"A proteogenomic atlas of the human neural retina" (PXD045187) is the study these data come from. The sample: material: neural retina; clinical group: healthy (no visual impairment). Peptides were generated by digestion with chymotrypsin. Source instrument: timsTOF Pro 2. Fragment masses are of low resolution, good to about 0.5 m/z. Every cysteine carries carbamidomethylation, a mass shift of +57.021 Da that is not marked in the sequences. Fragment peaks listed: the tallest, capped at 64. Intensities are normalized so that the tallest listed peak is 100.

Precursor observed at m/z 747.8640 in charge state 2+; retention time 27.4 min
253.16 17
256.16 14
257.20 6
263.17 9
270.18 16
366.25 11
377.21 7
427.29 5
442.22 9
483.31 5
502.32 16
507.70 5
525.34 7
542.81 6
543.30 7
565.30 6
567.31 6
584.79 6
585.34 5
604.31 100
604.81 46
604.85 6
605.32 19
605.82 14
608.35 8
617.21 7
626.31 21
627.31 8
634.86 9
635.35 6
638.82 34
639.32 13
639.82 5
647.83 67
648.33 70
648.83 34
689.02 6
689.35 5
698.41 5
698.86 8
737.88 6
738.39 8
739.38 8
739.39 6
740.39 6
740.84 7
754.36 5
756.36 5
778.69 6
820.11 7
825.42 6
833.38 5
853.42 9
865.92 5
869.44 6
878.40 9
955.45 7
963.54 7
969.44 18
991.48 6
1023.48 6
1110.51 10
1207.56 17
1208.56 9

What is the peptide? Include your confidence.
VTSPAADNIEMLPH (confident)

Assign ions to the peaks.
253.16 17 y2
256.16 14 unassigned
257.20 6 unassigned
263.17 9 unassigned
270.18 16 b3-H2O
366.25 11 y3
377.21 7 unassigned
427.29 5 y7(2+)
442.22 9 unassigned
483.31 5 unassigned
502.32 16 unassigned
507.70 5 unassigned
525.34 7 unassigned
542.81 6 unassigned
543.30 7 unassigned
565.30 6 unassigned
567.31 6 unassigned
584.79 6 unassigned
585.34 5 unassigned
604.31 100 y11(2+)
604.81 46 unassigned
604.85 6 unassigned
605.32 19 unassigned
605.82 14 unassigned
608.35 8 y5-H2O
617.21 7 unassigned
626.31 21 y5
627.31 8 y5 13C
634.86 9 unassigned
635.35 6 unassigned
638.82 34 y12-H2O(2+)
639.32 13 unassigned
639.82 5 unassigned
647.83 67 y12(2+)
648.33 70 unassigned
648.83 34 unassigned
689.02 6 unassigned
689.35 5 unassigned
698.41 5 y13(2+)
698.86 8 unassigned
737.88 6 unassigned
738.39 8 b8-H2O
739.38 8 unassigned
739.39 6 unassigned
740.39 6 unassigned
740.84 7 unassigned
754.36 5 unassigned
756.36 5 b8
778.69 6 unassigned
820.11 7 unassigned
825.42 6 unassigned
833.38 5 unassigned
853.42 9 y7
865.92 5 unassigned
869.44 6 b9
878.40 9 unassigned
955.45 7 unassigned
963.54 7 unassigned
969.44 18 unassigned
991.48 6 unassigned
1023.48 6 unassigned
1110.51 10 y10
1207.56 17 y11
1208.56 9 y11 13C